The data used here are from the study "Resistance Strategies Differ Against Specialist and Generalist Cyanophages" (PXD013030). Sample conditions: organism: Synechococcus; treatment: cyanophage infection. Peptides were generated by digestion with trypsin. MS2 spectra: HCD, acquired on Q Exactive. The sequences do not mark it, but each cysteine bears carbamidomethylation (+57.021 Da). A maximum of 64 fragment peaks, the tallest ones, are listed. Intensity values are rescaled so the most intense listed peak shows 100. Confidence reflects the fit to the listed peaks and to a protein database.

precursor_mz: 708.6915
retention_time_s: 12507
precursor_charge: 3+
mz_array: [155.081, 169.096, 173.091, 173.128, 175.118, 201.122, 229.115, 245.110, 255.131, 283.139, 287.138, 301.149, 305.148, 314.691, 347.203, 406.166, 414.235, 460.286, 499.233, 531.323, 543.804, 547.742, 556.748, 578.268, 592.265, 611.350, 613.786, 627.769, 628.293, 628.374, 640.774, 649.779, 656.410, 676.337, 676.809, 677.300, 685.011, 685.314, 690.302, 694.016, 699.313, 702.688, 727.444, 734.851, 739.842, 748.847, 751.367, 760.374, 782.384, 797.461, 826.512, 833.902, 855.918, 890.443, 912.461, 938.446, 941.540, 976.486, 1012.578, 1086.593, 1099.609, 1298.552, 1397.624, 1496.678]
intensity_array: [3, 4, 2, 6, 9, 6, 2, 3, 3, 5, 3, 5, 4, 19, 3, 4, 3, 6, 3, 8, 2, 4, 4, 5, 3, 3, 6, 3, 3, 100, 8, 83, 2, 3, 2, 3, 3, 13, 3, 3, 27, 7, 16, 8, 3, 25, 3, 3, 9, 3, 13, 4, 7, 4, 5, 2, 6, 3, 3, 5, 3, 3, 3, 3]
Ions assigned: 175.118: y1 +R; 347.203: y3 +TA; 460.286: y4 +L; 531.323: y5 +A; 628.374: y6 +P; 314.691: y6²⁺; 727.444: y7 +V; 826.512: y8 +V; 941.540: y9 +D; 1012.578: y10 +A; 1099.609: y11 +S; 782.384: y15²⁺; 855.918: y16²⁺ +F; 912.461: y17²⁺ +I; 976.486: y18²⁺ +Q; 685.011: y19³⁺ +T; 173.091: b2 +AT; 301.149: b3 +Q; 414.235: b4 +I; 1298.552: b12; 1397.624: b13 +V; 1496.678: b14 +V; 611.350: y6-NH3; 155.081: b2-H2O; 283.139: b3-H2O; 702.688: parent-H2O³⁺; 169.096: int PA; 173.128: int LS-CO; 201.122: int LS
Top hit: ATQIFPDTLSADVVPALTAR plus a calcium ion in place of two protons (+37.947 Da), site not determined
Confidence: probable
Neutral mass: 2123.053 Da